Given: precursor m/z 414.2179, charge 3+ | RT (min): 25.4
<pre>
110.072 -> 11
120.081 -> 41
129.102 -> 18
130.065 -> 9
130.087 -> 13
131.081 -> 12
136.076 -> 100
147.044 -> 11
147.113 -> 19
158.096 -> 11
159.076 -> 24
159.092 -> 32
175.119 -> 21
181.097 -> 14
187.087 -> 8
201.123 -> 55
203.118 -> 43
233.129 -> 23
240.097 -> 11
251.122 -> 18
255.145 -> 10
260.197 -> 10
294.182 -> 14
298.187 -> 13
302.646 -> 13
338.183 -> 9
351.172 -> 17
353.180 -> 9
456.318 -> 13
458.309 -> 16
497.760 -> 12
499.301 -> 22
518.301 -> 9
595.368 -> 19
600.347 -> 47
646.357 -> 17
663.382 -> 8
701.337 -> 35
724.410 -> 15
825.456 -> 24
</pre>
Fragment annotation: {"110.072": "H immonium", "131.081": "a2", "159.076": "b2", "159.092": "W immonium", "175.119": "y1", "298.187": "y5 2+", "458.309": "y4", "497.760": "y8-NH3 2+", "595.368": "y5", "724.410": "y6", "825.456": "y7"}
Proposed peptide: TGAWTEHALVR
Reliability: 90%
Modifications: none | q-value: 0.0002 | Precursor neutral mass: 1239.632 Da | Order not shown by the fragments: T1-G2, A3-W4, A8-V10

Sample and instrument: The protein sample was treated with trypsin for digestion. Recorded on Q Exactive.